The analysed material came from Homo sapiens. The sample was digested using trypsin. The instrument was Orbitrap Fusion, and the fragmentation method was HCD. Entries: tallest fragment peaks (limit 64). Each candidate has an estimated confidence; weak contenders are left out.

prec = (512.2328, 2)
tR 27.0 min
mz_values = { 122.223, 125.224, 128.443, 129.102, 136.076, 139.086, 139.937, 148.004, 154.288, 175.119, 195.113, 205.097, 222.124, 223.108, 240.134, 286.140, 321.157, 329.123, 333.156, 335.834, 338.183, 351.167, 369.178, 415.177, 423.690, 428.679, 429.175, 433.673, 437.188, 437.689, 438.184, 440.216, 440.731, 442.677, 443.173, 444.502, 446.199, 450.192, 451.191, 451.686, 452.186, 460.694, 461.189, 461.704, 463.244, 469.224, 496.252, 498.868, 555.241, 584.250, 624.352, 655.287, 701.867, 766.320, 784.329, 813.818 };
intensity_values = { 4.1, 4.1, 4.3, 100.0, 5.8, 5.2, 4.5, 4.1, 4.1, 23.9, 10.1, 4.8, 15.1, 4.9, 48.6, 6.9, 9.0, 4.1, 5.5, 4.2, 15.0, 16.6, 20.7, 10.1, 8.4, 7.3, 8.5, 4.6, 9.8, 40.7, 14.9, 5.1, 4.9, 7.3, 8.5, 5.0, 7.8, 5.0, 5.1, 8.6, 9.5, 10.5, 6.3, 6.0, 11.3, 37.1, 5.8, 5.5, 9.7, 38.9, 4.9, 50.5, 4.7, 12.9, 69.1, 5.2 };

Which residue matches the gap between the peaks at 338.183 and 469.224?
The residue matching the gap of 131.041 is methionine (M), residue mass 131.040.

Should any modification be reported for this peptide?
Yes. What should be reported: cyclisation to pyroglutamate on the N-terminus.

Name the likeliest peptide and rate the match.
  [Gln->pyro-Glu]-QKEADMYR: 99%

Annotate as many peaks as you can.
| m/z | ion |
|---|---|
| 784.329 | y_6 |
| 655.287 | y_5 |
| 240.134 | b_2 |
| 584.250 | y_4 |
| 469.224 | y_3 |
| 175.119 | y_1 |
| 369.178 | b_3 |
| 351.167 | b_3-H2O |
| 222.124 | b_2-H2O |
| 338.183 | y_2 |
| 766.320 | y_6-H2O |
| 555.241 | b_5 |
| 321.157 | y_2-NH3 |
| 136.076 | imm. Y |
| 440.216 | b_4 |
| 223.108 | b_2-NH3 |

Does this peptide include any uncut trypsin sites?
Missed cleavages: 1; C-terminal to K2.

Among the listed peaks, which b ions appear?
b2, b3, b4 and b5.